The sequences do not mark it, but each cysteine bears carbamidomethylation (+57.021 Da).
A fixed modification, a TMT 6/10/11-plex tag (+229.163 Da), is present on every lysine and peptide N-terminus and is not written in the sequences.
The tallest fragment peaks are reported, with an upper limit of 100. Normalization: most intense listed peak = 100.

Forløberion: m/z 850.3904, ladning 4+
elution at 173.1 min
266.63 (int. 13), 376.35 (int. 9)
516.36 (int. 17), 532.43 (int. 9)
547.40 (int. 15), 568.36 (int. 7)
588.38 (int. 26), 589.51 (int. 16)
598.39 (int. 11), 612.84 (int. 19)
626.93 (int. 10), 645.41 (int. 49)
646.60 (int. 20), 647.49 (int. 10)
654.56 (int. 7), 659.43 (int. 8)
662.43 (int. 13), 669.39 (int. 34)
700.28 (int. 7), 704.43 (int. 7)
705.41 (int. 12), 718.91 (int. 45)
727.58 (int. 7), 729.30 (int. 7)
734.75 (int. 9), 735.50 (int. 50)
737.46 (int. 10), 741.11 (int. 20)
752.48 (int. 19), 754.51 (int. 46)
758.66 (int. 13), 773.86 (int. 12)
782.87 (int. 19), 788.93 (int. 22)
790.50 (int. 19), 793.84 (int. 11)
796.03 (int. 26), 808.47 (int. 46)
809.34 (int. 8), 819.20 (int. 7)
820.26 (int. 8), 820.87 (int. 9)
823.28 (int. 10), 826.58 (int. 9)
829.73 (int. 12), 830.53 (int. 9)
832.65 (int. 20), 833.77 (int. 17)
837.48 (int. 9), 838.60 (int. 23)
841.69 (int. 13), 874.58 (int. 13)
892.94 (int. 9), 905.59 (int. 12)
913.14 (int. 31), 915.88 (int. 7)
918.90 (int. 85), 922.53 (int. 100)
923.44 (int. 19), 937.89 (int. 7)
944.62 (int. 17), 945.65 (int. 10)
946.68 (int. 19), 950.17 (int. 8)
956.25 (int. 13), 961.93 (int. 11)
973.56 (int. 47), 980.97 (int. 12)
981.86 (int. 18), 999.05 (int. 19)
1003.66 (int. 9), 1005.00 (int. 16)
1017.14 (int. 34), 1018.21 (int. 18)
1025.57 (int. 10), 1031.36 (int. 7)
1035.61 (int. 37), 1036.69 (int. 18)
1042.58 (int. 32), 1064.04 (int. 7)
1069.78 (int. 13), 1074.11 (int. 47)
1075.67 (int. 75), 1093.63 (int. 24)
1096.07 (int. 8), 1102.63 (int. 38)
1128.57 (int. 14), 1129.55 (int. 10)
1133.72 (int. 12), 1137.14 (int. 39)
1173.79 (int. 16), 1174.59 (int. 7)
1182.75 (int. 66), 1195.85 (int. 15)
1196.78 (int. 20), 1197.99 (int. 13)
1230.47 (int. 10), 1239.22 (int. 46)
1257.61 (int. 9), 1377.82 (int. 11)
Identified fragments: 516.36 is y4, 645.41 is y5 +E, 808.47 is y6 +Y, 922.53 is y7 +N, 1035.61 is y8 +I, 598.39 is y9++ +C, 626.93 is y10++ +G, 727.58 is y12++ +SN, 946.68 is y16++, 1031.36 is y18++ +VA, 669.39 is b9++, 915.88 is b14++, 973.56 is b15++ +D, 1017.14 is b16++ +S, 1074.11 is b17++ +N, 1102.63 is b18++ +G, 1182.75 is b19++ +C, 1239.22 is b20++ +I, 1377.82 is b22++ +NY, 790.50 is y6-H2O, 837.48 is a5, 1093.63 is b7 or b18-H2O++, 646.60 is y5 13C, 809.34 is y6 13C, 923.44 is y7 13C, 1036.69 is y8 13C
Best match: M[Oxidation]TEEEVEMLVAGHEDSNGCINYEELVR
Certainty: strong
Runners-up: MTEEEVEM[Oxidation]LVAGHEDSNGCINYEELVR [very weak]
Positional isomers that this scan does not fully resolve.
Modified residues: oxidation on M1
Elemental formula: C138[13C]4H225N36[15N]O53S3
Calculated monoisotopic mass: 3397.5315 Da
Explained intensity: 38%
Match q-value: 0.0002
Source protein: Isoform Smooth muscle of Myosin light polypeptide 6 (MYL6, P60660-2)
Protein's organism: Homo sapiens

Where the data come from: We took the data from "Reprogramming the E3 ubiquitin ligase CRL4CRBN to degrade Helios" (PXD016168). This sample is of Homo sapiens origin. The sample: run type: fraction series; strain: Jurkat; material: cells; health: T-cell acute lymphoblastic leukemia cell line; time: 4 hours; tmt channels: vehicle (DMSO) x3, ALV1 1 µM, ALV2 1 µM; fraction: 22. The digest was prepared with trypsin. Fragmentation: CID; instrument: Orbitrap Fusion Lumos. Fragment masses are of low resolution, good to about 0.5 m/z.